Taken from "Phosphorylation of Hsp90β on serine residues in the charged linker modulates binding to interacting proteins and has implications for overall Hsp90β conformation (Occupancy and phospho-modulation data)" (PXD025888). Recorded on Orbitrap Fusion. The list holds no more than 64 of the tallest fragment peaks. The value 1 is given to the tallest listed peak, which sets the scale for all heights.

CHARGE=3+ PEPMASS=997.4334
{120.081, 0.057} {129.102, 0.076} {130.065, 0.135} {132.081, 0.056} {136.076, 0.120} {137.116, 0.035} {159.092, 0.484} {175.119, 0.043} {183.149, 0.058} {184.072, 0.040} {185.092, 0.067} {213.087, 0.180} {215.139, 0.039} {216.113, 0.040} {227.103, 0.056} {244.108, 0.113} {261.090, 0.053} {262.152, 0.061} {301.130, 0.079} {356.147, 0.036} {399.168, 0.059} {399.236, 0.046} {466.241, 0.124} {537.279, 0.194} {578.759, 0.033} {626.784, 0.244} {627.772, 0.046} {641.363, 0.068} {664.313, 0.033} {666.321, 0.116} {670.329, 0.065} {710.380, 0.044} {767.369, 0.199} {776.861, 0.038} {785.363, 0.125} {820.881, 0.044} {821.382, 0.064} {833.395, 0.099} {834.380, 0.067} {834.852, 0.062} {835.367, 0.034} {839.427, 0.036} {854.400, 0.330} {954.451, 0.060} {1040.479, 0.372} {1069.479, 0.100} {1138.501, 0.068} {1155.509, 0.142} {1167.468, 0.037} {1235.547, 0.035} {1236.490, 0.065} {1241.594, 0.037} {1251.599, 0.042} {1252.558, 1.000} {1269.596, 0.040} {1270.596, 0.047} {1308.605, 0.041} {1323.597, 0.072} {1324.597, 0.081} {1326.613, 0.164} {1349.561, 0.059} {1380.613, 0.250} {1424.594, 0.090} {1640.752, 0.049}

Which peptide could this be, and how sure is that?
LERLES(ph)EDDSLGWGAPDWSTEAGFSR, probability 99%

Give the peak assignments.
m/z 120.081: imm F
m/z 159.092: imm W
m/z 175.119: y(1)
m/z 185.092: internal-PD-CO
m/z 213.087: internal-PD
m/z 215.139: a(2)
m/z 216.113: internal-GW-CO
m/z 244.108: internal-GW
m/z 262.152: y(2)
m/z 301.130: internal-GWG
m/z 399.168: internal-PDW
m/z 399.236: b(3)
m/z 466.241: y(4)
m/z 537.279: y(5)
m/z 578.759: b(10)-H3PO4(2+)
m/z 626.784: y(11)(2+)
m/z 641.363: b(5)
m/z 666.321: y(6)
m/z 710.380: b(6)-H3PO4
m/z 767.369: y(7)
m/z 785.363: b(14)-H3PO4(2+)
m/z 820.881: b(15)-H3PO4(2+)
m/z 821.382: b(15)-H3PO4(2+) 13C
m/z 839.427: b(7)-H3PO4
m/z 854.400: y(8)
m/z 954.451: b(8)-H3PO4
m/z 1040.479: y(9)
m/z 1069.479: b(9)-H3PO4
m/z 1155.509: y(10)
m/z 1167.468: b(9)
m/z 1236.490: b(10)-H2O
m/z 1252.558: y(11)
m/z 1269.596: b(11)-H3PO4
m/z 1270.596: b(11)-H3PO4 13C
m/z 1323.597: y(12)
m/z 1324.597: y(12) 13C
m/z 1326.613: b(12)-H3PO4
m/z 1349.561: b(11)-H2O
m/z 1380.613: y(13)
m/z 1424.594: b(12)
m/z 1640.752: b(15)-H3PO4

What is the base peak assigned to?
Identity of m/z 1252.558: y(11) - the last 11 residues (PDWSTEAGFSR), charge 1+.

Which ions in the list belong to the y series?
y1, y2, y4, y5, y6, y7, y8, y9, y10, y11, y12 and y13.

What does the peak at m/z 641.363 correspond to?
The annotation at m/z 641.363 is b(5), which stands for the first 5 residues (LERLE), charge 1+.